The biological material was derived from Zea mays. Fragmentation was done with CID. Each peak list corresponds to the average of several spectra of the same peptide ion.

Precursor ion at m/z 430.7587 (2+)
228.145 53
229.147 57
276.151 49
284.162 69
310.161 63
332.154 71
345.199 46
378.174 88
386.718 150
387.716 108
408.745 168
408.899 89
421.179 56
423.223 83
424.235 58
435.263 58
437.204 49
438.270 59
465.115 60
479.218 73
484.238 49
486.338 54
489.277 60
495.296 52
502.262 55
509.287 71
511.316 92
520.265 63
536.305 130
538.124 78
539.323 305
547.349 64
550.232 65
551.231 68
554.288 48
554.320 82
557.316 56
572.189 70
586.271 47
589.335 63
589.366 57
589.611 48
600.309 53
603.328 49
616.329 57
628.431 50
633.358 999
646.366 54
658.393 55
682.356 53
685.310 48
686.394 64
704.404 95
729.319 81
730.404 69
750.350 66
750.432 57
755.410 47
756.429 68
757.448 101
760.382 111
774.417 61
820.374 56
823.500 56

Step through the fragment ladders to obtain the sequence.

The precursor ion at m/z 430.7587 carries charge 2+, so its neutral mass is 859.503 Da.

y series, reading in from the C-terminus, initial value water plus a proton (19.018):
y? 423.223: +404.205 = unidentified residues
y? 536.305: +113.082 = L/I
y? 633.358: +97.053 = P
Intact peptide (MH+) less the final y ion: 227.15 = a gap that may be A + R, or K + V (this step gives no order)

Reading from the N-terminal end, the b series starts at a proton (1.007):
b2 228.145: +227.138 = a gap that may be A + R, or L/I + N, or Q + V (this step gives no order)
b4 438.270: +210.125 = a gap that may be L/I + P (this step gives no order)
b5 539.323: +101.053 = T
b6 686.394: +147.071 = F
MH+ - H2O - last b ion: 156.11 = R

These singly charged ions give only part of the sequence: [227.138]PLTFR. Mass does not tell L from I, so L stands for either.

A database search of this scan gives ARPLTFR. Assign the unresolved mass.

The gap of 227.138 is AR, calculated 227.138.
Peptide mass: 859.503 Da (calculated).

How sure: 98%
Identified fragments: 228.145: b2, 386.718: y6-NH3^2, 423.223: y3, 438.270: b4, 511.316: a5, 536.305: y4, 539.323: b5, 616.329: y5-NH3, 633.358: y5, 658.393: a6, 686.394: b6